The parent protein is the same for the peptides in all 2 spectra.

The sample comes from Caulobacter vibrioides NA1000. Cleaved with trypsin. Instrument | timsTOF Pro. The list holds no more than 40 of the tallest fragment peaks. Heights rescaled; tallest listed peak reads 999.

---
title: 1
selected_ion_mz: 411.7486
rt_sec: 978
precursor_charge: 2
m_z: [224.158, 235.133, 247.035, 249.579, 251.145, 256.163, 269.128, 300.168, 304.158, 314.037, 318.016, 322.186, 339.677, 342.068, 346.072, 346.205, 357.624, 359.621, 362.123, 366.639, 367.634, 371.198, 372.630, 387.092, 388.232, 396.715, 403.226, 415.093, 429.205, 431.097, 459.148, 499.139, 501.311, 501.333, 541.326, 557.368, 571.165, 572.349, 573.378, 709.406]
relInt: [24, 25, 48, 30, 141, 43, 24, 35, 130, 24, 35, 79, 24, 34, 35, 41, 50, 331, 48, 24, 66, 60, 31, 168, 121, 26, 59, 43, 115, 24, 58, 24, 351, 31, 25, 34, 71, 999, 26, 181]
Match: IHAIAAAR
Certainty: 98%
Also possible: -
Interpreted peaks: 256.163 [int. AIA], 300.168 [y3-17], 322.186 [b3], 371.198 [y4-17], 388.232 [y4], 501.311 [y5], 572.349 [y6], 709.406 [y7]

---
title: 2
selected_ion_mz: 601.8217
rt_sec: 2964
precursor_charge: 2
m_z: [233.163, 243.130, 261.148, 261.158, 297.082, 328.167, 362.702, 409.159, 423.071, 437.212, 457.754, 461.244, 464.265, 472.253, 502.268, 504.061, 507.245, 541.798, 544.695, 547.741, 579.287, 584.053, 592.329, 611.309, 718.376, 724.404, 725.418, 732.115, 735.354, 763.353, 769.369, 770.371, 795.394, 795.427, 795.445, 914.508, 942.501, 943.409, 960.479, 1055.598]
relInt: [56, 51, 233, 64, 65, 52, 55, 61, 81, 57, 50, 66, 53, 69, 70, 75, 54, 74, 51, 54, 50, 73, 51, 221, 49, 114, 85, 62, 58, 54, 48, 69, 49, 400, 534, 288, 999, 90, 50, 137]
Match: RPEEVLAFLE
Certainty: 98%
Also possible: -
Interpreted peaks: 233.163 [int. FL-28], 243.130 [y2-18], 261.148 [y2], 261.158 [int. FL], 362.702 [b6(2+)], 461.244 [y4-18], 592.329 [y5], 611.309 [b5], 724.404 [b6], 795.427 [b7], 914.508 [a8], 942.501 [b8], 1055.598 [b9]

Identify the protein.
N-carbamoyl-L-amino acid hydrolase (CCNA_02686, A0A0H3CAG9).

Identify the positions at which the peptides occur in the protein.
RPEEVLAFLE (183-192), IHAIAAAR (310-317).

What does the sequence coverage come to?
Sequence coverage: 18/427 residues, 4%.